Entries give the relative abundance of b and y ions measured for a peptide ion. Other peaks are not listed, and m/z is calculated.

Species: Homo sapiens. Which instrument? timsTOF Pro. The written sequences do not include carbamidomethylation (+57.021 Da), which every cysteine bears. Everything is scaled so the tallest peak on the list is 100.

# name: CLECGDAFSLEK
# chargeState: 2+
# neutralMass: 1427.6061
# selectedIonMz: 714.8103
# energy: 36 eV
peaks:
274.122, int 90 b2
389.239, int 31 y3
403.165, int 100 b3
476.271, int 52 y4
563.195, int 12 b4
623.340, int 33 y5
694.377, int 53 y6
735.244, int 40 b6
809.404, int 20 y7
866.425, int 68 y8
1026.456, int 50 y9
1155.499, int 43 y10
1282.508, int 19 b11

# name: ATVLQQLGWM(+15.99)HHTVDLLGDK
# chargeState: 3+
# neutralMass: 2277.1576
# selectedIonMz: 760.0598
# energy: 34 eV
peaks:
272.160, int 40 b3
273.168, int 58 y5²⁺
319.161, int 52 y3
385.245, int 66 b4
432.245, int 39 y4
499.269, int 60 y9²⁺
513.303, int 54 b5
545.329, int 54 y5
641.362, int 19 b6
660.356, int 67 y6
734.356, int 52 y12²⁺
754.446, int 33 b7
759.425, int 23 y7
760.377, int 100 b13²⁺
762.867, int 86 y13²⁺
819.409, int 53 y14²⁺
860.472, int 31 y8
883.438, int 42 y15²⁺
947.467, int 56 y16²⁺
1004.009, int 32 y17²⁺
1053.544, int 48 y18²⁺
1066.533, int 64 b19²⁺

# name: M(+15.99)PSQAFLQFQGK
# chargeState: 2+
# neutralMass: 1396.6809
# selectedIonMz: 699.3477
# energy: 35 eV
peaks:
204.134, int 19 y2
245.095, int 95 b2
332.127, int 47 b3
332.193, int 36 y3
479.261, int 91 y4
531.223, int 43 b5
607.320, int 77 y5
678.292, int 50 b6
720.404, int 100 y6
791.376, int 41 b7
867.472, int 48 y7
919.434, int 45 b8
938.509, int 60 y8
1066.568, int 48 y9
1153.600, int 48 y10
1250.653, int 18 y11

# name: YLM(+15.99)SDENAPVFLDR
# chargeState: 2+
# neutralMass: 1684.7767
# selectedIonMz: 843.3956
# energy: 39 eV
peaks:
277.155, int 44 b2
290.146, int 34 y2
403.230, int 40 y3
424.190, int 100 b3
511.222, int 53 b4
550.298, int 57 y4
626.249, int 13 b5
746.420, int 54 y6
755.292, int 51 b6
817.457, int 64 y7
869.335, int 33 b7
931.500, int 23 y8
940.372, int 71 b8
1060.542, int 78 y9
1136.493, int 39 b10
1175.569, int 43 y10
1262.601, int 53 y11
1409.637, int 10 y12

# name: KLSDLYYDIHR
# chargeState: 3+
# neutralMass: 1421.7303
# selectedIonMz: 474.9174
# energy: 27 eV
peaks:
242.186, int 13 b2
312.178, int 24 y2
425.262, int 41 y3
444.245, int 11 b4
540.289, int 100 y4
547.767, int 14 y8²⁺
557.329, int 28 b5
624.817, int 14 b10²⁺
703.352, int 58 y5
720.393, int 7 b6
866.416, int 13 y6
979.500, int 3 y7
998.483, int 13 b8
1181.559, int 3 y9

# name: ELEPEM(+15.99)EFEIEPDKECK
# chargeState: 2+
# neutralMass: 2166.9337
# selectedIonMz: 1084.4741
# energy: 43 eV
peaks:
372.177, int 66 b3
436.186, int 31 y3
564.281, int 84 y4
598.272, int 39 b5
745.307, int 84 b6
776.361, int 100 y6
905.403, int 11 y7
1018.487, int 11 y8
1021.418, int 64 b8
1147.530, int 60 y9
1263.545, int 28 b10
1294.598, int 43 y10
1392.588, int 15 b11

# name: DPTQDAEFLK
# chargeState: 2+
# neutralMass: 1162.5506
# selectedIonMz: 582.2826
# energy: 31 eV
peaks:
442.193, int 100 b4
536.308, int 25 y4
557.220, int 57 b5
722.372, int 44 y6
757.300, int 57 b7
850.430, int 25 y7
951.478, int 29 y8

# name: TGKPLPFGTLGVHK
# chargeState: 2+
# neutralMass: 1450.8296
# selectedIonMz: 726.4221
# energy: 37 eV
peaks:
284.172, int 50 y2
287.171, int 61 b3
384.224, int 59 b4
440.262, int 28 y4
497.308, int 72 b5
553.346, int 81 y5
594.361, int 57 b6
654.393, int 35 y6
711.415, int 64 y7
741.429, int 45 b7
858.483, int 59 y8
899.499, int 37 b9
955.536, int 86 y9
1012.583, int 30 b10
1068.620, int 22 y10
1069.604, int 37 b11
1165.673, int 100 y11
1168.672, int 24 b12